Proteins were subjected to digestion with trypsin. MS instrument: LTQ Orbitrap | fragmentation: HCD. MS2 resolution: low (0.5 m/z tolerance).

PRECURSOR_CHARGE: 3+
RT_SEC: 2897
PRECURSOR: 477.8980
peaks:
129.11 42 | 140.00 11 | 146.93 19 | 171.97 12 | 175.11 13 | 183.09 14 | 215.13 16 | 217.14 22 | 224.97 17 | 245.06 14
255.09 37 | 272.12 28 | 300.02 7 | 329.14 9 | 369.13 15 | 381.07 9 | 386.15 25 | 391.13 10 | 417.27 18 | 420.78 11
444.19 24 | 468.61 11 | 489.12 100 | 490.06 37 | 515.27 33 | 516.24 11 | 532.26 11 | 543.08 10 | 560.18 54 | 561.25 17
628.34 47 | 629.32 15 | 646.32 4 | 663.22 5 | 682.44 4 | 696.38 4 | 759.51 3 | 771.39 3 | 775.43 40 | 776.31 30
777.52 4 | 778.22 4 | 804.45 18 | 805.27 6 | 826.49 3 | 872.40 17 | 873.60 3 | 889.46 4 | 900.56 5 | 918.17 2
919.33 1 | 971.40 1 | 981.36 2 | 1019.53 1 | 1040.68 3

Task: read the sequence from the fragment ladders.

The neutral mass of the precursor (m/z 477.8980, 3+) is 1430.672 Da.

y series, C-terminal residue first, counted from water plus a proton (19.018):
y1 175.11: +156.09 = R
y2 272.12: +97.01 = P
y3 386.15: +114.03 = N
y4 515.27: +129.12 = E
y5 628.34: +113.07 = L/I
y6 775.43: +147.09 = F
y7 872.40: +96.97 = P
Between the last y ion and the whole peptide (MH+): 559.28 = a gap (residues unknown)

b ladder as read from the N-terminus, with a proton (1.007) as the base:
b? 489.12: +488.11 = a gap (residues unknown)
b? 560.18: +71.06 = A
b? 804.45: +244.27 = tentatively D + E, or F + P, or L/I + M, or M(+15.99) + P, order unknown

Combined: [488.11]APFLENPR. These steps give only the mass of each gap. Leu and Ile weigh the same, so both are written L.

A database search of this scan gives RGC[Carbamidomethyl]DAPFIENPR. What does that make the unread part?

488.11 Da is RGC[Carbamidomethyl]D, whose residues add up to 488.180.
The peptide's calculated mass is 1430.672 Da.

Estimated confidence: confident
Labelled peaks:
129.11	a1
175.11	y1
245.06	b4^2
255.09	y2-NH3
272.12	y2
329.14	b6^2
369.13	y3-NH3
386.15	y3
489.12	b4
490.06	b4+i
515.27	y4
516.24	y4+i
532.26	a5
543.08	b5-NH3
560.18	b5
561.25	b5+i
628.34	y5
775.43	y6
804.45	b7
805.27	b7+i
872.40	y7